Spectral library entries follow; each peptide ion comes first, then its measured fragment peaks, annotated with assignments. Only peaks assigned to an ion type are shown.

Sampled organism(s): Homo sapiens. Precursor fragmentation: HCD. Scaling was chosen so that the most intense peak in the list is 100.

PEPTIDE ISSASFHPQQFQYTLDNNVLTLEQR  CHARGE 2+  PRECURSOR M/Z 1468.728
110.072[28] "immonium H"
175.119[27] "y1"
235.119[10] "int. HP"
303.177[41] "y2"
354.176[9] "int. PQQ"
432.221[19] "y3"
545.303[13] "y4"
575.283[12] "b6-H2O"
646.355[28] "y5"
702.358[73] "a7"
712.343[23] "b7-H2O"
730.352[100] "b7"
759.439[24] "y6"
955.467[16] "b9"
1083.525[17] "b10"
1086.590[78] "y9"
1104.063[13] "y18^2"
1163.594[23] "y19-H2O^2"
1172.587[21] "y19^2"
1201.615[23] "y10"
1230.594[15] "b11"
1314.702[16] "y11"
1358.644[14] "b12"
1415.741[29] "y12"
1459.729[21] "parent-H2O^2"
1460.218[67] "parent-NH3^2"
1521.722[12] "b13"
1578.823[20] "y13"
1706.874[18] "y14"
1850.894[15] "b16"
1853.935[21] "y15"
2190.083[13] "y18-NH3"
2207.099[82] "y18"
Probability: 99%

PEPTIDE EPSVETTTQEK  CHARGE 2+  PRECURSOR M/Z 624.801
129.102[15] "y1-H2O"
147.113[9] "y1"
159.113[80] "int. SV-CO"
187.108[19] "int. SV"
209.089[13] "b2-H2O"
258.144[6] "y2-H2O"
276.155[7] "y2"
296.125[18] "b3-H2O"
316.150[11] "int. SVE"
395.192[30] "b4-H2O"
505.261[17] "y4"
524.236[9] "b5-H2O"
606.310[24] "y5"
707.357[68] "y6"
818.390[30] "y7-H2O"
819.379[10] "y7-NH3"
836.400[100] "y7"
935.473[9] "y8"
1022.499[15] "y9"
Probability: 99%

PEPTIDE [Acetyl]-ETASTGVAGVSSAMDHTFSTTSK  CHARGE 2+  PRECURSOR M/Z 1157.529
234.144[9] "y2"
255.098[27] "b2-H2O"
273.108[11] "b2"
326.135[28] "b3-H2O"
335.193[13] "y3"
344.144[27] "b3"
413.166[14] "b4-H2O"
431.178[17] "b4"
436.240[8] "y4"
514.214[26] "b5-H2O"
523.273[23] "y5"
571.236[100] "b6-H2O"
589.246[30] "b6"
670.341[18] "y6"
688.314[54] "b7"
759.354[17] "b8"
771.393[14] "y7"
816.374[18] "b9"
908.446[23] "y8"
915.443[18] "b10"
1023.471[12] "y9"
1071.999[11] "y22^2"
1148.514[26] "parent-H2O^2"
1154.513[18] "y10"
1312.573[22] "y12"
1399.614[55] "y13"
1498.687[12] "y14"
1555.698[32] "y15"
1626.758[30] "y16"
1782.849[9] "y18"
Probability: 99%

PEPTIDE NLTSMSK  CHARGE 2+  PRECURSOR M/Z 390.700
129.104[13] "y1-H2O"
130.088[7] "y1-NH3"
147.115[10] "y1"
200.142[84] "a2"
211.109[4] "b2-NH3"
216.137[10] "y2-H2O"
219.084[3] "int. SM"
228.137[15] "b2"
234.148[40] "y2"
312.161[3] "b3-NH3"
365.192[16] "y3"
407.166[3] "int. TSMS"
452.223[30] "y4"
535.261[10] "y5-H2O"
553.272[100] "y5"
666.357[10] "y6"
Probability: 99%